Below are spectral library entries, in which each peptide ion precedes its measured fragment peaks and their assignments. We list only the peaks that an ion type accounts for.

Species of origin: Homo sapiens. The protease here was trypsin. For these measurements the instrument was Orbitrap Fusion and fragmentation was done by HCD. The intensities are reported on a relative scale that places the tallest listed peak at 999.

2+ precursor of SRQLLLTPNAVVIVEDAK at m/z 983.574
Peak: 147.113 / 715 "y(1)"
Peak: 201.123 / 342 "y(2)-NH3"
Peak: 218.149 / 999 "y(2)"
Peak: 333.177 / 517 "y(3)"
Peak: 344.145 / 433 "int. VED"
Peak: 462.220 / 599 "y(4)"
Peak: 547.819 / 616 "b(10)++"
Peak: 561.287 / 644 "y(5)"
Peak: 597.353 / 813 "b(11)++"
Peak: 646.887 / 660 "b(12)++"
Peak: 674.375 / 448 "y(6)"
Peak: 676.387 / 722 "y(13)-NH3++"
Peak: 711.453 / 565 "b(6)"
Peak: 773.446 / 347 "y(7)"
Peak: 812.502 / 776 "b(7)"
Peak: 1094.637 / 391 "b(10)"
Peak: 1154.642 / 435 "y(11)"
Peak: 1193.705 / 642 "b(11)"
Peak: 1405.864 / 423 "b(13)"
Peak: 1504.944 / 340 "b(14)"
Peak: 1748.997 / 638 "b(16)"
Estimated confidence: 99%

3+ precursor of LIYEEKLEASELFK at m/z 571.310
Peak: 120.081 / 640 "F immonium"
Peak: 129.102 / 519 "y(1)-H2O"
Peak: 130.086 / 149 "y(1)-NH3"
Peak: 136.076 / 461 "Y immonium"
Peak: 147.113 / 330 "y(1)"
Peak: 199.180 / 999 "a(2)"
Peak: 227.174 / 250 "b(2)"
Peak: 240.134 / 207 "int. EK-H2O"
Peak: 258.144 / 71 "int. EK"
Peak: 265.119 / 173 "int. YE-CO"
Peak: 293.114 / 213 "int. YE"
Peak: 294.180 / 212 "y(2)"
Peak: 407.265 / 75 "y(3)"
Peak: 422.155 / 55 "int. YEE"
Peak: 532.804 / 76 "y(9)++"
Peak: 588.316 / 80 "y(10)-H2O++"
Peak: 597.320 / 70 "y(10)++"
Peak: 597.820 / 72 "y(10)++ iso1"
Peak: 623.333 / 76 "y(5)"
Peak: 652.838 / 103 "y(11)-H2O++"
Peak: 661.839 / 75 "y(11)++"
Peak: 694.379 / 197 "y(6)"
Peak: 734.374 / 56 "y(12)-H2O++"
Peak: 743.377 / 538 "y(12)++"
Peak: 799.918 / 92 "y(13)++"
Peak: 805.411 / 57 "y(7)-H2O"
Peak: 823.419 / 297 "y(7)"
Peak: 936.503 / 348 "y(8)"
Peak: 1064.596 / 110 "y(9)"
Estimated confidence: 99%